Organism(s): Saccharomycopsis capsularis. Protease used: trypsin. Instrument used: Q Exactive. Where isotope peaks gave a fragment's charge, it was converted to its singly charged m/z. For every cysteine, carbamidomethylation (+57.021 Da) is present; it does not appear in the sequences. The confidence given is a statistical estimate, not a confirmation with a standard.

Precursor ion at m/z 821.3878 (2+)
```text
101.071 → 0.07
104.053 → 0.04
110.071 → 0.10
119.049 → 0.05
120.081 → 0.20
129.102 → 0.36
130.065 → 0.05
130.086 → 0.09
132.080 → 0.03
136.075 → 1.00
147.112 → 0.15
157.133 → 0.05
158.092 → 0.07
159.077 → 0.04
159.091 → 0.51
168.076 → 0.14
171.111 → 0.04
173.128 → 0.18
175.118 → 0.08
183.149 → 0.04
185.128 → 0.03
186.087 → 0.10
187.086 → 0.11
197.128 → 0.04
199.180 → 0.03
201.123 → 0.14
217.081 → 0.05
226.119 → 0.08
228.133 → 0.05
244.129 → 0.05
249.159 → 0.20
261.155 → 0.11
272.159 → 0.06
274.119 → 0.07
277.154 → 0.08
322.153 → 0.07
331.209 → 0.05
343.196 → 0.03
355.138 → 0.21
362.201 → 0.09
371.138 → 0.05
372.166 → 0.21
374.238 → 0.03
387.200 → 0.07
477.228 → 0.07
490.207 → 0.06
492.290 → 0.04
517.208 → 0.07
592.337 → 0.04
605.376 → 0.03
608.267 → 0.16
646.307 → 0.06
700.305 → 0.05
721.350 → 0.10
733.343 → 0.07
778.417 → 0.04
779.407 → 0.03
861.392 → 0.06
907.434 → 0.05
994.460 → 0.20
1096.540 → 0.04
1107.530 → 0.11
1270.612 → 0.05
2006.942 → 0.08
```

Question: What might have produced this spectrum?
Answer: QGWYLSWIMDTNK (confidence 99%)

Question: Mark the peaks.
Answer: 136.075 imm Y | 159.091 imm W | 129.102 y1-H2O | 355.138 b3-NH3 | 372.166 b3 | 994.460 y8 | 249.159 int(YL-CO) | 173.128 int(LS-CO) | 608.267 y5 | 147.112 y1 | 168.076 b2-H2O | 201.123 int(LS) | 261.155 y2 | 1107.530 y9 | 721.350 y6 | 186.087 b2 | 130.086 y1-NH3 | 362.201 y3 | 277.154 int(YL) | 477.228 y4 | 274.119 int(SW) | 101.071 a1 | 158.092 a2 | 387.200 int(LSW) | 1270.612 y10 | 244.129 y2-NH3 | 217.081 int(DT) | 907.434 y7 | 104.053 imm M

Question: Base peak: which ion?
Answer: m/z 136.075 is labelled imm Y, which refers to the immonium ion of tyrosine.

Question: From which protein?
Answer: Elongation factor 1 alpha-like protein (DASC09_038020, A0AAV5QNT6, Saccharomycopsis crataegensis), residues 312 to 324.

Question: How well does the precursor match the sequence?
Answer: The m/z should be 821.3901 in theory, so the error is -2.8 ppm.

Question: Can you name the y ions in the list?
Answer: y1, y2, y3, y4, y5, y6, y7, y8, y9 and y10.